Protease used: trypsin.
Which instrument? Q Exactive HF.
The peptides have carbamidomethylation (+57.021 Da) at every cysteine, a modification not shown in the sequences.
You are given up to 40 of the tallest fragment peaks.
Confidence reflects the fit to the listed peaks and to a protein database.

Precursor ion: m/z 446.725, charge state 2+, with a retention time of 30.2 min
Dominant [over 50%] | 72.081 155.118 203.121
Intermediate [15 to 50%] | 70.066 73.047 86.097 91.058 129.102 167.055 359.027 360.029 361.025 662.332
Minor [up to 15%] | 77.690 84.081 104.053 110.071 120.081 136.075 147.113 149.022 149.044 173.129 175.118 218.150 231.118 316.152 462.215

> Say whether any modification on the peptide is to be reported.
The answer is no.

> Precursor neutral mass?
By the relation M = (m/z − 1.00728) × 2, M is 891.435 Da.

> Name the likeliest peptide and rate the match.
VMSLDEAK
Match confidence: high

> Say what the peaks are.
72.081 imm. V | 203.121 a2 | 86.097 imm. L/I | 129.102 y1-H2O | 662.332 y6 | 104.053 imm. M | 218.150 y2 | 84.081 imm. K-NH3 | 147.113 y1 | 231.118 b2 | 462.215 y4 | 316.152 int SLD